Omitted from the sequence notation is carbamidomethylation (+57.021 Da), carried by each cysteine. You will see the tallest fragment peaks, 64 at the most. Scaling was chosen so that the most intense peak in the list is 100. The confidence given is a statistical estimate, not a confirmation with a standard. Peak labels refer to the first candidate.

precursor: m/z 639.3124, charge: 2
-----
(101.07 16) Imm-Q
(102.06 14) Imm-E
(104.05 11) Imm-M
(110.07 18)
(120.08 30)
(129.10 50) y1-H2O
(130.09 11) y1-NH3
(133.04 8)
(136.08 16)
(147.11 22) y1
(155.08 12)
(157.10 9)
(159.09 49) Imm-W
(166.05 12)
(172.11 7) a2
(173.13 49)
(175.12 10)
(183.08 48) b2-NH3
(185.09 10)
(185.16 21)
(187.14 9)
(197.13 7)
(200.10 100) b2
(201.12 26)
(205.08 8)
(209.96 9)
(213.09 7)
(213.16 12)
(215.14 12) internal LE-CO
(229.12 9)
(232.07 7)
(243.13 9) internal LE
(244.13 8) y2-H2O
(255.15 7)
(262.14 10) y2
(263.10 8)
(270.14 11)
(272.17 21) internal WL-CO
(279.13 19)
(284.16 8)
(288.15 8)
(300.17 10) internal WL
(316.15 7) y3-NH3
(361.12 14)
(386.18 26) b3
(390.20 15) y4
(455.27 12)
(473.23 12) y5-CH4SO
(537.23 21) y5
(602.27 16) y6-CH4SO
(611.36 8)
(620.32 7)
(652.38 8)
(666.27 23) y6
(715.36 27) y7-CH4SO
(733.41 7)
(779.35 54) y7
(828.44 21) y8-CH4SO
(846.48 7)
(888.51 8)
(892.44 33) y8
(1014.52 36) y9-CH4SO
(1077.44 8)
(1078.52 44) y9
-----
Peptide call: AQWLLEM(+15.99)GADK [very strong]
Modified residues: oxidation on M7; Molecular formula: C56H88N14O18S; Error: -1.5 ppm; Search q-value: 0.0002; From protein: Myotrophin-like (LOC116307112, A0A6P8J7P5); Position in protein: 83-93; Specificity: one end was not made by the enzyme; Residues whose order the peaks leave open: A1-Q2, G8-A9

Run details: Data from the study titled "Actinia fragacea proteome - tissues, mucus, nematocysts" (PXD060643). Sample species: Actinia fragacea. Conditions of this sample: extract: SDT buffer protein extract, trypsin digest. The enzyme used for digestion was trypsin. Instrument: Q Exactive HF; fragmentation: HCD.